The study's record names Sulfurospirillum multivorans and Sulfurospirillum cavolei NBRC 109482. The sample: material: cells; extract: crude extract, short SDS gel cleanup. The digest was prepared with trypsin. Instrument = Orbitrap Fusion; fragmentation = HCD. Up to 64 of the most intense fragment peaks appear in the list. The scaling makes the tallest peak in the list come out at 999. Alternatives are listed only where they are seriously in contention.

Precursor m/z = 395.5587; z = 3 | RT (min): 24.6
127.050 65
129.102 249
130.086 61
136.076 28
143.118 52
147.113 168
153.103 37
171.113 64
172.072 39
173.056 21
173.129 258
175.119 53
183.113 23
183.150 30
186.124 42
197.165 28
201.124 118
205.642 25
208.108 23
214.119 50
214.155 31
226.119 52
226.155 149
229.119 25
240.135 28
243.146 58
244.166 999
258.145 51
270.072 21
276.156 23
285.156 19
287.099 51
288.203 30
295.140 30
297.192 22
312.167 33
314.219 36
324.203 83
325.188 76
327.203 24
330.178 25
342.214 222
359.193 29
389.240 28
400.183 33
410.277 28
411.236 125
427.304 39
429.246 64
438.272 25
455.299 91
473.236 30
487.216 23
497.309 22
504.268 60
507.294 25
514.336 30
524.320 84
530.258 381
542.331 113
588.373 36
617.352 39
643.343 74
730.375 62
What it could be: {"KNVISLGNDPK": "99%"}
Mods: none | Calculated monoisotopic mass: 1183.6561 Da | Precursor mass error: -1.5 ppm | Intensity explained: 80% | Backbone bonds with an ion: 9 of 10 | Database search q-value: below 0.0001 | From protein: Periplasmic thioredoxin domain-containing protein (SMUL_2918, A0AA86AP81) | Species: Sulfurospirillum multivorans | Measured neutral mass: 1183.654 Da | Order taken from the database: K1-N2
Peak labels:
ion	m/z
y1-H2O	129.102
y1-NH3	130.086
int. LG-CO	143.118
y1	147.113
int. LG	171.113
int. GN	172.072
int. IS-CO	173.129
int. IS-H2O	183.113
int. NV-CO	186.124
int. IS	201.124
int. NV	214.119
b2-NH3	226.119
y2-H2O	226.155
int. SLG-H2O	240.135
b2	243.146
y2	244.166
int. SLG	258.145
int. LGN	285.156
int. GND	287.099
a3	314.219
b3-H2O	324.203
b3-NH3	325.188
int. NVI	327.203
b3	342.214
y3	359.193
int. LGND	400.183
a4	427.304
b4-NH3	438.272
b4	455.299
y4	473.236
a5	514.336
b5-H2O	524.320
y5	530.258
b5	542.331
y6	643.343
y7	730.375